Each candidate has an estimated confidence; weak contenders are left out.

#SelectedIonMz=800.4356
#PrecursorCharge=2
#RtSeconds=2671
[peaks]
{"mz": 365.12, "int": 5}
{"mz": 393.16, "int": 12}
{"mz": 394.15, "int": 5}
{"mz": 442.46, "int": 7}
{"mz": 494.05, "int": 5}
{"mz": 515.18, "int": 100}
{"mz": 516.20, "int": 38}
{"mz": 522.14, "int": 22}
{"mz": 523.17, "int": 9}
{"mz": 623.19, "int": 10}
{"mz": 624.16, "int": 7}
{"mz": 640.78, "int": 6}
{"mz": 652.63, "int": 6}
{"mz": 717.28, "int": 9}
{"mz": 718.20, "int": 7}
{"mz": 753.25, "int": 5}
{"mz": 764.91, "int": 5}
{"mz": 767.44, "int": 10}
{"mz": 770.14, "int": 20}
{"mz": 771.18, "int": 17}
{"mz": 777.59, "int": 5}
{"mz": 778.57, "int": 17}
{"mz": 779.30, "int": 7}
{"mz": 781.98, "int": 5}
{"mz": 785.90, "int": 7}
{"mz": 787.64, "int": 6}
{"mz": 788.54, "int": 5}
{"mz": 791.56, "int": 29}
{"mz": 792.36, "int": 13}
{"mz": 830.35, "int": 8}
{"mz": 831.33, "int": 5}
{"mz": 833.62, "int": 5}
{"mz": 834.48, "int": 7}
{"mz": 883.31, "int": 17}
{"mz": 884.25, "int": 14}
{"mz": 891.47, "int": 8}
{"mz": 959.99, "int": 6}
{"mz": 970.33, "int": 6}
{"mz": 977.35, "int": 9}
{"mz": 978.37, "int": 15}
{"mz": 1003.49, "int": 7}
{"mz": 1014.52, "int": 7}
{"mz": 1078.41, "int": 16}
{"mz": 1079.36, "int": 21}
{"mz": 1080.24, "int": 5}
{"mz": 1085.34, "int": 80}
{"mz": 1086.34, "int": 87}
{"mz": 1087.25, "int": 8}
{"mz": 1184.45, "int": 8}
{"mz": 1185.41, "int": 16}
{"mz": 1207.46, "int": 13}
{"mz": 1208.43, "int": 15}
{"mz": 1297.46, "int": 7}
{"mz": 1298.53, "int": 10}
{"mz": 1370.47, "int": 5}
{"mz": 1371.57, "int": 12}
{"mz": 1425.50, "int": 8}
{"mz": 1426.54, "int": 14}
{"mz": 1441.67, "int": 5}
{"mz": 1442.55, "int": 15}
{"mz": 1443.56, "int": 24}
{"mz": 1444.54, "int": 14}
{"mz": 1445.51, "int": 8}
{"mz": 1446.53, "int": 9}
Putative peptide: (tmt)-YETFISDVLQR
Assignment confidence: confident, 99%
Modified residues: a TMT 6/10/11-plex tag on the N-terminus | Share of listed intensity explained: 48% | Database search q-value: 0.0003 | Protein match: Protein UXT (UXT, Q9UBK9) | Residues the ladder does not order: none
Peak labels:
- y4, 515.18
- y6, 717.28
- y7, 830.35
- y8, 977.35
- y9, 1078.41
- y10, 1207.46
- b1, 393.16
- b2, 522.14
- b3, 623.19
- b4, 770.14
- b5, 883.31
- b6, 970.33
- b7, 1085.34
- b8, 1184.45
- b9, 1297.46
- b10, 1425.50
- b4-NH3, 753.25
- a1, 365.12
- a2, 494.05
- prec-H2O^2+, 791.56
- y4 iso1, 516.20
- b2 iso1, 523.17
- y7 iso1, 831.33

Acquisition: Sample origin: Homo sapiens. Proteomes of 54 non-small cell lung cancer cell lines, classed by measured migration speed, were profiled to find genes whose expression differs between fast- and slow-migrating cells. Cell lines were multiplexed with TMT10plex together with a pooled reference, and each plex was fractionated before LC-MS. Recorded for this sample: material: cultured cells (cell lysate); medium: RPMI with 10% FBS. Proteolysis was carried out with trypsin. These are CID spectra acquired on Orbitrap Fusion Lumos. Fragments were measured at unit resolution, so match them within 0.5 m/z.